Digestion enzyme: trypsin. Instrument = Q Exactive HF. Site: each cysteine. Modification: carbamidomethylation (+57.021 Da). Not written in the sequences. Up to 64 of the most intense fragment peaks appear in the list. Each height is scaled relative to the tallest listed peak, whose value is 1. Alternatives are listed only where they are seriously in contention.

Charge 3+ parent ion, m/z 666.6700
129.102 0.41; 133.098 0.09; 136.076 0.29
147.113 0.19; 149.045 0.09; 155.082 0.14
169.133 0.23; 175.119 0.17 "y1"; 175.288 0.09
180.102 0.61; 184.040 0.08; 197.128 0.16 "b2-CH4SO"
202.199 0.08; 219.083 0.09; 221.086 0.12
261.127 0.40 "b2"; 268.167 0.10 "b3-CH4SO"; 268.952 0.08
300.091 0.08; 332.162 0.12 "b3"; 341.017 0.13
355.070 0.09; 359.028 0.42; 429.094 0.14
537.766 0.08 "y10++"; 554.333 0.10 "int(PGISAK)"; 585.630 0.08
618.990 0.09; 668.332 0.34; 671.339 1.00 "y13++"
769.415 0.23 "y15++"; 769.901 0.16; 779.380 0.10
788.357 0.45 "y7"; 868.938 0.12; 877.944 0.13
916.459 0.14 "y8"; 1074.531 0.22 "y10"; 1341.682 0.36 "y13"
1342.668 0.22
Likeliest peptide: LM[Oxidation]AEPVPGISAKPDESNAR (prob. 90%)
Modified residues: oxidation on M2; Chemical formula: C84H140N24O30S; Calculated mass: 1996.9888 Da; Backbone bonds with an ion: 8 of 18